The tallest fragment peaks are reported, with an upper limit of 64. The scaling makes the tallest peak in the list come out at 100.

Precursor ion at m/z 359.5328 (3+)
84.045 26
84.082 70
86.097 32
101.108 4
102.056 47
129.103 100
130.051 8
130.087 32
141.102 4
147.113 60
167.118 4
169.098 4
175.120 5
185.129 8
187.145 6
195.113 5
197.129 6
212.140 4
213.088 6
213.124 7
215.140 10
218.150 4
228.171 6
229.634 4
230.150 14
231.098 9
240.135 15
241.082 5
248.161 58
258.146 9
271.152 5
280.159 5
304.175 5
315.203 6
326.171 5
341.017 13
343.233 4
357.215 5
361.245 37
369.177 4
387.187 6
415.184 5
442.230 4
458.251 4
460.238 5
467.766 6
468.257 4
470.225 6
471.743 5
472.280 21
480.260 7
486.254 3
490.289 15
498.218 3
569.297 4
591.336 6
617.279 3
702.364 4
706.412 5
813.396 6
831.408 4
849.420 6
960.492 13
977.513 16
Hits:
#1 VKEETELTK, 0.99
Mods: none
Precursor mass error: +0.4 ppm
Explained intensity: 81%
Bonds covered: 8 of 8
Protein match: MPN domain-containing protein (SMACR_01502, A0A8S8ZL55)
Position in protein: 260-268
Measured neutral mass: 1075.577 Da
Order taken from the database: none
Assignments:
* 84.05 = imm(E-H2O)
* 84.08 = imm(K-NH3)
* 86.10 = imm(L/I)
* 101.11 = imm(K)
* 102.06 = imm(E)
* 129.10 = y1-H2O
* 130.09 = y1-NH3
* 147.11 = y1
* 187.15 = internal-LT-CO
* 197.13 = internal-LT-H2O
* 213.09 = internal-ET-H2O
* 215.14 = internal-LT
* 228.17 = b2
* 230.15 = y2-H2O
* 231.10 = internal-ET
* 240.14 = internal-KE-H2O
* 248.16 = y2
* 258.15 = internal-KE
* 343.23 = y3-H2O
* 357.22 = b3
* 361.25 = y3
* 369.18 = internal-KEE-H2O
* 387.19 = internal-KEE
* 472.28 = y4-H2O
* 480.26 = y8-H2O++
* 486.25 = b4
* 490.29 = y4
* 569.30 = b5-H2O
* 591.34 = y5
* 702.36 = y6-H2O
* 831.41 = y7-H2O
* 849.42 = y7
* 960.49 = y8-NH3
* 977.51 = y8

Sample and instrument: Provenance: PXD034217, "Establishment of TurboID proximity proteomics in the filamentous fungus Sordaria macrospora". Sampled organism(s): Sordaria macrospora. Sample conditions: material: mycelium; medium: Sordaria Westergaard's medium with 50 nM biotin and 40 mg/L arginine; time: 4 days growth; treatment: biotin boost 10 µM, 30 min; extract: biotin affinity purification (Strep-Tactin). Digested with trypsin. Spectra from Q Exactive HF. Multiply charged fragments may be listed at their singly charged m/z, since the data were charge-deconvoluted.